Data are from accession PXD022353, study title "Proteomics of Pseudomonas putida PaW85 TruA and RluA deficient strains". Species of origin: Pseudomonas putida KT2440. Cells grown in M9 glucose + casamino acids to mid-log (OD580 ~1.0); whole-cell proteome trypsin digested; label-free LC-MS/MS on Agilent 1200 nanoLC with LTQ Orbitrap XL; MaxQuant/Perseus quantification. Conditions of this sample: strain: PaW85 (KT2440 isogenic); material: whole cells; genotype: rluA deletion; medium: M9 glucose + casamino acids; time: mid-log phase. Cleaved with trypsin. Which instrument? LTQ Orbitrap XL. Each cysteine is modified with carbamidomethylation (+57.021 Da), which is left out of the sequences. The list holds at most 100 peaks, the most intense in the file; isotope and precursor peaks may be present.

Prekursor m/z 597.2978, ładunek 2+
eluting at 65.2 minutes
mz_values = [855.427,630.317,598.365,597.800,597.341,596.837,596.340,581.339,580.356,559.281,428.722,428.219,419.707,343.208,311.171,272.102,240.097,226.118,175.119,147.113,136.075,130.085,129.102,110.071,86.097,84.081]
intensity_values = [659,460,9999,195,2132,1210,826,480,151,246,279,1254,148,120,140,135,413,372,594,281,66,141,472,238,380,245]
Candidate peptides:
1. [Gln->pyro-Glu]-QQVPQASEPAR (prob. 0.99)
Mods: cyclisation to pyroglutamate on the N-terminus; Calculated monoisotopic mass: 1192.5836 Da; Mass error: -2.2 ppm; Bonds covered: 6 of 10; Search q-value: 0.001; Protein: Ribosomal RNA large subunit methyltransferase K/L (rlmL, Q88L39); Organism: Pseudomonas putida; Order not fixed by the main ion series: Q1-Q2, P4-Q5, S7-E8, P9-A10
Labelled peaks: {"175.119": "y1", "226.118": "int PQ", "240.097": "b2", "311.171": "a3", "343.208": "y3", "419.707": "y8-NH3++", "428.219": "y8++", "428.722": "y8++ 13C", "559.281": "y5", "630.317": "y6", "855.427": "y8"}